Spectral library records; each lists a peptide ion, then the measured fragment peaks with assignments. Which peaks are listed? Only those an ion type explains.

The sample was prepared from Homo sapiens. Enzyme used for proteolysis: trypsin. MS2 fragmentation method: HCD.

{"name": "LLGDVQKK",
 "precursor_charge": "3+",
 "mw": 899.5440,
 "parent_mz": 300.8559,
 "mz": [129.103, 130.087, 143.118, 145.061, 147.113, 171.113, 173.056, 187.108, 199.181, 215.104, 227.176, 228.135, 251.672, 257.161, 257.197, 272.123, 275.208, 286.140, 309.185, 337.696, 343.164, 385.210, 385.257, 386.241, 394.238, 399.225, 400.182, 403.267, 484.327, 485.310, 502.335, 599.349, 617.363, 656.379, 657.362, 674.384],
 "relInt": [32, 15, 7, 7, 27, 17, 14, 9, 100, 5, 16, 18, 14, 7, 10, 11, 21, 19, 9, 45, 2, 4, 20, 22, 37, 5, 9, 24, 2, 2, 65, 2, 32, 6, 5, 78],
 "label": ["y1-H2O", "y1-NH3", "int LG-CO", "int GD-CO", "y1", "int LG", "int GD", "int DV-CO", "a2", "int DV", "b2", "int VQ", "y4++", "int QK", "y2-H2O", "int GDV", "y2", "int LGD", "y5++", "y6++", "int DVQ", "int LGDV", "y3-H2O", "y3-NH3", "y7++", "b4", "int GDVQ", "y3", "y4-H2O", "y4-NH3", "y4", "y5-H2O", "y5", "y6-H2O", "y6-NH3", "y6"]}
Probability: 99%

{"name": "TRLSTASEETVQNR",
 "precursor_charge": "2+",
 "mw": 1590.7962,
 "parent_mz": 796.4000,
 "mz": [173.128, 175.118, 201.122, 241.128, 258.155, 272.134, 289.160, 354.212, 400.192, 417.217, 617.333, 746.377, 787.397, 787.893, 846.427, 875.412, 962.449, 975.469, 1033.486, 1058.502, 1076.518, 1134.531, 1147.587, 1175.584, 1221.562, 1303.638, 1334.648, 1417.678],
 "relInt": [10, 41, 12, 60, 19, 18, 9, 14, 10, 12, 30, 35, 87, 100, 26, 12, 29, 36, 29, 10, 21, 26, 18, 31, 50, 13, 53, 22],
 "label": ["int LS-CO", "y1", "int LS", "b2-NH3", "b2", "y2-NH3", "y2", "b3-NH3", "y3-NH3", "y3", "y5", "y6", "prec-H2O++", "prec-NH3++", "b8", "y7", "y8", "b9", "y9", "b10-H2O", "b10", "y10", "a11", "b11", "y11", "b12", "y12", "b13"]}
Probability: 99%

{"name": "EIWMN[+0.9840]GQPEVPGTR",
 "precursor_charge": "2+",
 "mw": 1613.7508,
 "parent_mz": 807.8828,
 "mz": [159.092, 175.119, 197.129, 215.139, 225.124, 226.119, 227.103, 243.134, 247.076, 290.133, 318.127, 411.202, 413.214, 429.214, 430.240, 432.155, 433.154, 512.279, 529.309, 755.404, 883.462, 940.485, 1055.510, 1186.552, 1372.637],
 "relInt": [100, 12, 7, 26, 6, 4, 6, 12, 4, 11, 9, 16, 13, 14, 60, 6, 7, 4, 14, 83, 7, 39, 34, 22, 8],
 "label": ["Imm-W", "y1", "int VP", "a2", "b2-H2O", "int QP", "int PE", "b2", "int MN[+0.9840]", "int WM-CO", "int WM", "b3-H2O", "y4-NH3", "b3", "y4", "int MN[+0.9840]GQ", "int WMN[+0.9840]", "y5-NH3", "y5", "y7", "y8", "y9", "y10", "y11", "y12"]}
Probability: 99%

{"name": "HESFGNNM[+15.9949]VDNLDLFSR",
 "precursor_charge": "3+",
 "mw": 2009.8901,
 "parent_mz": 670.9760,
 "mz": [110.072, 120.081, 175.119, 230.077, 262.086, 262.151, 267.109, 385.148, 393.662, 409.219, 458.174, 458.667, 467.180, 501.211, 522.304, 558.231, 637.332, 649.637, 687.792, 688.290, 750.416, 768.307, 769.291, 786.318, 864.459, 916.328, 933.353, 962.459, 979.486, 1032.421, 1078.555],
 "relInt": [57, 22, 16, 4, 4, 18, 21, 4, 26, 22, 5, 11, 67, 13, 28, 7, 70, 14, 4, 4, 31, 4, 4, 46, 39, 9, 32, 13, 100, 10, 38],
 "label": ["Imm-H", "Imm-F", "y1", "int DN", "int NM[+15.9949]", "y2", "b2", "b7-NH3++", "b7++", "y3", "b8-H2O++", "b8-NH3++", "b8++", "b4", "y4", "b5", "y5", "prec-CH4SO+++", "b12++", "b12++ isotope", "y6", "b7-H2O", "b7-NH3", "b7", "y7", "b8-NH3", "b8", "y8-NH3", "y8", "b9", "y9"]}
Probability: 99%